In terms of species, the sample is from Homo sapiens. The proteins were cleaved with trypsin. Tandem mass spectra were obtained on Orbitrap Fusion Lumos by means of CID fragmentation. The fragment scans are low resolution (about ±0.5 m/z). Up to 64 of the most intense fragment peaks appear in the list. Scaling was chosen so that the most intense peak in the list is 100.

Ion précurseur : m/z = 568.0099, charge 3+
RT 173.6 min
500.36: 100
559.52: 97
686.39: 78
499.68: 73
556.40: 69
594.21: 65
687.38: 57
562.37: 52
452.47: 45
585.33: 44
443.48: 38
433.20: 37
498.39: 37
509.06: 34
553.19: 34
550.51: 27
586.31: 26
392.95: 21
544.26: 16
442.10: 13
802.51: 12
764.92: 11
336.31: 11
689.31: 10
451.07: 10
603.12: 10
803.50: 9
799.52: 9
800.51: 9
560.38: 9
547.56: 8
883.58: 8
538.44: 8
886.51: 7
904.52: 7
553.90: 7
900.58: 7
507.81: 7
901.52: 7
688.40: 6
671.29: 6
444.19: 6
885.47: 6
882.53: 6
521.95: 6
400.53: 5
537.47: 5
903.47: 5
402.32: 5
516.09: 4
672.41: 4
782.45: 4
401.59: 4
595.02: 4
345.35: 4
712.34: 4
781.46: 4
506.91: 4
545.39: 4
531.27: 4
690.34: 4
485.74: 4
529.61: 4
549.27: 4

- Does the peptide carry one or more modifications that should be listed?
  Yes. Mods: a TMT 6/10/11-plex tag on the N-terminus.

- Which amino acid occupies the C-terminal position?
  The residue is arginine (R).

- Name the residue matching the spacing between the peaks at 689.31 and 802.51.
  A difference of 113.20 is observed; it matches leucine or isoleucine (L/I), residue mass 113.08.

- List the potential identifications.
  [TMT6plex]-MQVTITLTSPIIR
Confidence in the match: 0.99
Lower-ranked matches: -

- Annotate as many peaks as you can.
  443.48	b6-H2O 2+
451.07	y8 2+
452.47	b6 2+
498.39	y4
509.06	b7 2+
550.51	b8-H2O 2+
559.52	b8 2+
562.37	precursor-H2O 3+
585.33	y5
603.12	b9 2+
686.39	y6
689.31	b4
690.34	b4 isotope
764.92	b12 2+
799.52	y7
802.51	b5
900.58	y8
903.47	b6